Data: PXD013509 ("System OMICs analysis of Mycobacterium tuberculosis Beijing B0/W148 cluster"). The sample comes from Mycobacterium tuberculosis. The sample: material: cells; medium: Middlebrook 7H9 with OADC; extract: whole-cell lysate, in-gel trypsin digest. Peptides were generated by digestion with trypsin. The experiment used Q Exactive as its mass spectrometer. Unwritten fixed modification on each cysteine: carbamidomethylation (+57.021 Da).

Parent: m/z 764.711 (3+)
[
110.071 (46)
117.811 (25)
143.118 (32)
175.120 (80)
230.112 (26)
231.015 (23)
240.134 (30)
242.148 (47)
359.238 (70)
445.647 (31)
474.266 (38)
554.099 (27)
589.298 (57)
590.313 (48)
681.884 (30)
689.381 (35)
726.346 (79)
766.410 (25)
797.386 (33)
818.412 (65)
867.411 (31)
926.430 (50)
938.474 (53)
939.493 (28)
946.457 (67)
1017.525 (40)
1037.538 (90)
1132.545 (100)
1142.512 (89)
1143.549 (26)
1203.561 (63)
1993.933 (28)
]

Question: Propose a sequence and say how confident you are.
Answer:
1) LQAERPGDAVLSEEAHDDLAR	99%

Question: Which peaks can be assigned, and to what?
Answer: imm(H) at 110.071, y(1)+ at 175.120, b(2)+ at 242.148, y(3)+ at 359.238, y(4)+ at 474.266, y(5)+ at 589.298, y(6)+ at 726.346, y(7)+ at 797.386, y(8)+ at 926.430, b(9)+ at 938.474, b(10)+ at 1037.538, y(10)+ at 1142.512

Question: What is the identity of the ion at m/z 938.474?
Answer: That's b(9)+ at m/z 938.474, in other words the first 9 residues (LQAERPGDA), charge 1+.

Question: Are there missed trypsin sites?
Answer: There are none.

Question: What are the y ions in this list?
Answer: y1, y3, y4, y5, y6, y7, y8 and y10.